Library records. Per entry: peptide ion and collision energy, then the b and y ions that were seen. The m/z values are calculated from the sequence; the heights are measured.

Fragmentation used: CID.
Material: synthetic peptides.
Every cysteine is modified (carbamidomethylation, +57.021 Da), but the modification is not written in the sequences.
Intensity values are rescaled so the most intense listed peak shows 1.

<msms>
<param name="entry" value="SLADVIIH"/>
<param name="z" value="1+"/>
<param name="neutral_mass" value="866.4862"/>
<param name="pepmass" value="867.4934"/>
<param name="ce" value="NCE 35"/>
<mzs>269.161 272.160 382.245 387.187 481.313 486.256 596.340 599.340 667.377 712.424</mzs>
<intensities>0.17 0.01 0.22 0.14 0.17 0.35 0.09 1.00 0.25 0.60</intensities>
<assignment>"y(2)" "b(3)" "y(3)" "b(4)" "y(4)" "b(5)" "y(5)" "b(6)" "y(6)" "b(7)"</assignment>
</msms>

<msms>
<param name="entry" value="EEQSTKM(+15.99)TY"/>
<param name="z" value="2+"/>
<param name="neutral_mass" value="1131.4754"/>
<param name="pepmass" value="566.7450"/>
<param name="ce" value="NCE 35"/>
<mzs>182.081 259.092 283.129 387.151 430.164 437.702 476.208 502.224 558.259 575.231 659.307 703.326 746.339 850.361 874.398 951.409</mzs>
<intensities>0.22 0.07 0.37 0.07 0.15 0.22 0.44 0.07 1.00 0.04 0.19 0.07 0.37 0.19 0.11 0.19</intensities>
<assignment>"y(1)" "b(2)" "y(2)" "b(3)" "y(3)" "y(7)²⁺" "b(8)²⁺" "y(8)²⁺" "y(4)" "b(5)" "y(5)" "b(6)" "y(6)" "b(7)" "y(7)" "b(8)"</assignment>
</msms>

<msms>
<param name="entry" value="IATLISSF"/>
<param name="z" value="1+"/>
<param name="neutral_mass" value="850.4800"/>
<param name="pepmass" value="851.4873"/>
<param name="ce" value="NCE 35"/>
<mzs>253.118 286.176 340.150 399.260 453.234 512.344 566.318 599.376 667.366 686.408 738.403</mzs>
<intensities>0.03 0.09 0.04 0.59 0.09 1.00 0.09 0.25 0.22 0.49 0.01</intensities>
<assignment>"y(2)" "b(3)" "y(3)" "b(4)" "y(4)" "b(5)" "y(5)" "b(6)" "y(6)" "b(7)" "y(7)"</assignment>
</msms>

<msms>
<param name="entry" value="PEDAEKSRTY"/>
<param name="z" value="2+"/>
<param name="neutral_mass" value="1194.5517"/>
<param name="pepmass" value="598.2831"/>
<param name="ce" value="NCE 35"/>
<mzs>227.103 283.129 327.682 342.130 392.203 413.167 427.722 439.230 457.222 485.235 507.746 526.262 542.209 549.757 654.357 670.304 757.336 783.400 854.437 913.437 969.464 1098.506</mzs>
<intensities>0.31 0.06 0.04 0.63 0.02 0.23 0.19 0.20 0.35 1.00 0.41 0.84 0.50 0.44 0.75 0.22 0.05 0.38 0.46 0.09 0.67 0.08</intensities>
<assignment>"b(2)" "y(2)" "y(5)²⁺" "b(3)" "y(6)²⁺" "b(4)" "y(7)²⁺" "y(3)" "b(8)²⁺" "y(8)²⁺" "b(9)²⁺" "y(4)" "b(5)" "y(9)²⁺" "y(5)" "b(6)" "b(7)" "y(6)" "y(7)" "b(8)" "y(8)" "y(9)"</assignment>
</msms>

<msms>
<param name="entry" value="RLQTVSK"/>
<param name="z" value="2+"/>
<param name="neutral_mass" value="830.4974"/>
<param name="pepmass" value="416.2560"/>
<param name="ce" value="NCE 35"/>
<mzs>147.113 217.634 234.145 250.153 270.192 281.663 299.687 333.213 338.205 343.203 398.251 434.261 499.299 562.320 598.367 675.404 685.399</mzs>
<intensities>0.08 0.05 0.22 0.03 0.04 0.02 0.02 0.07 0.32 0.09 1.00 0.10 0.16 0.04 0.55 0.02 0.42</intensities>
<assignment>"y(1)" "y(4)²⁺" "y(2)" "b(4)²⁺" "b(2)" "y(5)²⁺" "b(5)²⁺" "y(3)" "y(6)²⁺" "b(6)²⁺" "b(3)" "y(4)" "b(4)" "y(5)" "b(5)" "y(6)" "b(6)"</assignment>
</msms>